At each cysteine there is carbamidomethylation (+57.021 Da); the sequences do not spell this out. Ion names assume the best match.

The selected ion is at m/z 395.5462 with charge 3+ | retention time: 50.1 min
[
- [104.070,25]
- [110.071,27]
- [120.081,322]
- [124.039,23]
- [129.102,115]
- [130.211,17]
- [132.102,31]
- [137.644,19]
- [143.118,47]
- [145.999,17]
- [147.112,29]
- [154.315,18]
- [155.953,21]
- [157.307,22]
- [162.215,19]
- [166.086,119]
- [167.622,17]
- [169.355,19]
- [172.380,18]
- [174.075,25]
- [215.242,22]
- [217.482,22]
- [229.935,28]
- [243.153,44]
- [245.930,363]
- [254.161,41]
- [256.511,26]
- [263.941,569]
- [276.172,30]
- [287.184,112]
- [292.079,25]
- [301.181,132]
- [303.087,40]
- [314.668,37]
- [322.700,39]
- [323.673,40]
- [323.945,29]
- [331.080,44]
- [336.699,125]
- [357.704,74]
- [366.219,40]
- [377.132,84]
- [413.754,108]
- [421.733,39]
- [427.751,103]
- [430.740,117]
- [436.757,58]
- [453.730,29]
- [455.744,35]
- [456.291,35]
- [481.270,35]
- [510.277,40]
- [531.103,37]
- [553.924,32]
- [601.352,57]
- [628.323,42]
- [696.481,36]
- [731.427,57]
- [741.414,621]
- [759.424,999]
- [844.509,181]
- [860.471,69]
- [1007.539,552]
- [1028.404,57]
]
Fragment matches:
110.071  imm. H
120.081  imm. F
166.086  y1
254.161  internal PR
301.181  b5++
336.699  b6++
427.751  b8-H2O++
436.757  b8++
510.277  b9++
601.352  b5
731.427  a7
741.414  b7-H2O
759.424  b7
1007.539  y9-CH4SO
ID: LPRPHASIM(ox)F
Probability correct: 99%
Mods: oxidation on M9
Elemental formula: C54H85N15O13S
Monoisotopic mass: 1183.6172 Da
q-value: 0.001
Neutral mass: 1183.617 Da
Residues whose order the peaks leave open: L1-H5

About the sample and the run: The sample comes from Homo sapiens. These are peptides measured without any protease digest. Run on Orbitrap Fusion Lumos.